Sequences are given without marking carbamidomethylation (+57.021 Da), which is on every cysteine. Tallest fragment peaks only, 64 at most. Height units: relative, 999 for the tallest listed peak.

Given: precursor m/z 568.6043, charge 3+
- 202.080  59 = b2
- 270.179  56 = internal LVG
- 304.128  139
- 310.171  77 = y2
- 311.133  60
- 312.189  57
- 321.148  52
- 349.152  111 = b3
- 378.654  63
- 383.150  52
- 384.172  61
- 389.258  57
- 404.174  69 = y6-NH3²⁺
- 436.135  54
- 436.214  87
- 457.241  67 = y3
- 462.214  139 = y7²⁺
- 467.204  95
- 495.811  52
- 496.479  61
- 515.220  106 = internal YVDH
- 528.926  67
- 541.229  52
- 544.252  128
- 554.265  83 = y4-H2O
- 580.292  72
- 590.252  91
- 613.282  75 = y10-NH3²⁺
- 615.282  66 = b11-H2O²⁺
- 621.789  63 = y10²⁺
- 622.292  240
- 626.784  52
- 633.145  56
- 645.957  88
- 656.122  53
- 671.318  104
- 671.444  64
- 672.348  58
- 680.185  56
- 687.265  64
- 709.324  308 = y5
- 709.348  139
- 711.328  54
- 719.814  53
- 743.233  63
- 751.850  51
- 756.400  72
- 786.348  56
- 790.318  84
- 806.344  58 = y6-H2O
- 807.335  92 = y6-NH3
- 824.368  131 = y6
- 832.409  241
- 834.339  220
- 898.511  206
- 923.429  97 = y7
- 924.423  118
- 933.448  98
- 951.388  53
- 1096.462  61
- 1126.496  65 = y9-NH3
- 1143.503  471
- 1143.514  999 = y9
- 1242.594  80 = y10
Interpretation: SNFLVGYVDHDFYK (confidence 99%)
Molecular formula: C81H110N18O23
Calculated mass: 1702.7991 Da
Mass error: -4.7 ppm
Cleavages seen: 9 of 13
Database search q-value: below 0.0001
Protein match: Apolipoprotein M (LOC116050960, A0A8D0ASB1)
Measured neutral mass: 1702.791 Da
Residues whose order the peaks leave open: S1-N2, G6-Y7, H10-D11, Y13-K14

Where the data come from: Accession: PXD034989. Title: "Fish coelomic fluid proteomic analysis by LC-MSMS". The sample was digested using trypsin. Measurements were performed with timsTOF Pro as the instrument.